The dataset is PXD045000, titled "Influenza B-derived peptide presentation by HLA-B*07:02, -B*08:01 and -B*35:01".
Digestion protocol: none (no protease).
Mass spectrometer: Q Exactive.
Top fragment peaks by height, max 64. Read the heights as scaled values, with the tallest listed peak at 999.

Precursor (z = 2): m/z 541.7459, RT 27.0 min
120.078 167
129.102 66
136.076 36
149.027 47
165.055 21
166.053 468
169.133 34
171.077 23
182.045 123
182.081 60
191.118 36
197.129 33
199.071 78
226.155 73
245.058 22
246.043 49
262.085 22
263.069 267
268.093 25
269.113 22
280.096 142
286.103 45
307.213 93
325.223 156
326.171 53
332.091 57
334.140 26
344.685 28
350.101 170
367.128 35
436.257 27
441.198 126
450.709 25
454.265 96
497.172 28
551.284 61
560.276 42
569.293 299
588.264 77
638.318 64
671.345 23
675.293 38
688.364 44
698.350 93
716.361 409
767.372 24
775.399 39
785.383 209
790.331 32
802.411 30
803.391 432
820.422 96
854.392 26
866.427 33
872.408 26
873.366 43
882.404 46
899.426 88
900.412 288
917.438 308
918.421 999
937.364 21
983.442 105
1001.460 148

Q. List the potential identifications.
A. KPVEDFSNM(+15.99) (confidence 99%)

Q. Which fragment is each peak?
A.
166.053 → y1
803.391 → b7
716.361 → b6
917.438 → b8
569.293 → b5
900.412 → b8-NH3
263.069 → y2-NH3
785.383 → b7-H2O
350.101 → y3-NH3
120.078 → F immonium
325.223 → b3
280.096 → y2
441.198 → internal-PVED
454.265 → b4
307.213 → b3-H2O
698.350 → b6-H2O
899.426 → b8-H2O
588.264 → internal-PVEDF
226.155 → b2
551.284 → b5-H2O
326.171 → internal-PVE
688.364 → a6
775.399 → a7
367.128 → y3
169.133 → internal-PV-CO
197.129 → internal-PV
497.172 → y4-NH3
436.257 → b4-H2O
450.709 → b8-NH3²⁺
262.085 → y2-H2O
937.364 → y8-NH3